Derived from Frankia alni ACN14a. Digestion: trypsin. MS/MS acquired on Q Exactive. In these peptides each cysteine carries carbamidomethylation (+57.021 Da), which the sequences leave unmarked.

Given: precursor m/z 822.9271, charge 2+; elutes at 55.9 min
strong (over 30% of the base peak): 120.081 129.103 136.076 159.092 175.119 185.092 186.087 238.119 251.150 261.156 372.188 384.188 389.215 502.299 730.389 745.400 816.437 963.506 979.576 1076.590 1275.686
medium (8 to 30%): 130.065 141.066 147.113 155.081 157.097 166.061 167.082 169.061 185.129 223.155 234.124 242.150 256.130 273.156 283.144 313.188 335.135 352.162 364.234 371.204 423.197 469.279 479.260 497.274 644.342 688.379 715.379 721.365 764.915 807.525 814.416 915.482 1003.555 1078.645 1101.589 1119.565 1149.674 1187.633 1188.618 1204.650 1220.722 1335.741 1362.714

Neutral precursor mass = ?
1643.840 Da, from (m/z − 1.00728) × 2.

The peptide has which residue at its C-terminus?
Lysine, K.

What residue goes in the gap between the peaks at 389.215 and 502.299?
The peaks are 113.084 apart, matching leucine or isoleucine (L/I) with residue mass 113.084.

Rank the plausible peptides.
ANPSAQLFAGWLQNK (prob. 0.99)

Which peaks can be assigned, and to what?
m/z 120.081: imm(F)
m/z 129.103: y1-18
m/z 147.113: y1
m/z 157.097: internal PS-28
m/z 159.092: imm(W)
m/z 167.082: internal PS-18
m/z 169.061: b2-17
m/z 185.092: internal PS
m/z 186.087: b2
m/z 238.119: internal PSA-18
m/z 242.150: internal QL
m/z 256.130: internal PSA
m/z 261.156: y2
m/z 283.144: b3
m/z 313.188: internal AQL
m/z 352.162: b4-18
m/z 371.204: y3-18
m/z 372.188: y3-17
m/z 384.188: internal PSAQ
m/z 389.215: y3
m/z 423.197: b5-18
m/z 497.274: internal PSAQL
m/z 502.299: y4
m/z 644.342: internal PSAQLF
m/z 688.379: y5
m/z 730.389: y13^2
m/z 745.400: y6
m/z 814.416: parent-17^2
m/z 816.437: y7
m/z 963.506: y8
m/z 1076.590: y9
m/z 1187.633: y10-17
m/z 1204.650: y10
m/z 1275.686: y11
m/z 1362.714: y12